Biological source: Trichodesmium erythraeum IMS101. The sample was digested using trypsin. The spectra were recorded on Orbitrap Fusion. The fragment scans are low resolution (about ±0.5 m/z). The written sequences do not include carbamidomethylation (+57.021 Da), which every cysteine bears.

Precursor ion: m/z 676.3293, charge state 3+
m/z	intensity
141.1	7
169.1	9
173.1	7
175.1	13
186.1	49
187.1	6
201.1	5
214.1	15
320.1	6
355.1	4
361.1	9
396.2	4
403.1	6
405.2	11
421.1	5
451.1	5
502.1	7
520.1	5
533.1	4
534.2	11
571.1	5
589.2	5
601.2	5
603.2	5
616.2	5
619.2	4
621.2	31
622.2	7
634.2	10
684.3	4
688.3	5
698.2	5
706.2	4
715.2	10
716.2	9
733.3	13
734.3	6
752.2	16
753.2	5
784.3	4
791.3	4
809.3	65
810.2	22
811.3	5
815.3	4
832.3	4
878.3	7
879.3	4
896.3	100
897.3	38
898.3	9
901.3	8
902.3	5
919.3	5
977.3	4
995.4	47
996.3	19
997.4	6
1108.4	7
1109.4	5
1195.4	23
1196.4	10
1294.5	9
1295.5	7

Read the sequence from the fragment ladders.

The 3+ precursor at m/z 676.3293 corresponds to a neutral mass of 2025.966 Da.

y fragments, read from the C-terminus, starting with one water and one proton (19.018):
y1 175.1: +156.1 = R
y3 405.2: +230.1 = possibly D + D, or E + T, or M + V
y4 534.2: +129.0 = E
y5 621.2: +87.0 = S
y6 752.2: +131.0 = M
y7 809.3: +57.1 = G
y8 896.3: +87.0 = S
y9 995.4: +99.1 = V
y10 1108.4: +113.0 = L/I
y11 1195.4: +87.0 = S
y12 1294.5: +99.1 = V
Final y -> MH+: 732.5 = a stretch that the mass alone does not identify

b series | from N-terminus | start H+ (1.007):
b2 214.1: +213.1 = possibly G + R, or N + V
b3 361.1: +147.0 = F
b5 533.1: +172.0 = possibly A + T, or D + G
b6 634.2: +101.1 = T
b7 733.3: +99.1 = V
b8 832.3: +99.0 = V
b9 919.3: +87.0 = S

Putting the steps together: <gap 213.1>F<gap 172.0>TVVSLVSGMSE<gap 230.1>R. This is not a full sequence. L is written for L/I.

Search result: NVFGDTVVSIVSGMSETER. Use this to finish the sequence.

213.1: NV, 213.111 by calculation
172.0: GD, 172.048 by calculation
230.1: TE, 230.090 by calculation
Whole peptide: calculated 2025.968 Da, measured 2025.966.

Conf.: secure, 99%
Labelled peaks:
y1	175.1
y3	405.2
y4	534.2
y5	621.2
y6	752.2
y7	809.3
y8	896.3
y9	995.4
y10	1108.4
y11	1195.4
y12	1294.5
b2	214.1
b3	361.1
b5	533.1
b6	634.2
b7	733.3
b8	832.3
b9	919.3
y5-H2O	603.2
y7-H2O	791.3
y8-H2O	878.3
y9-H2O	977.3
y11-H2O++	589.2
y13-H2O++	688.3
b6-H2O	616.2
b7-H2O	715.2
b8-NH3	815.3
b9-H2O	901.3
b9-H2O++	451.1
a2	186.1
y5 isotope	622.2
y6 isotope	753.2
y7 isotope	810.2
y8 isotope	897.3
b9-H2O isotope	902.3
y9 isotope	996.3
y10 isotope	1109.4
y11 isotope	1196.4
y12 isotope	1295.5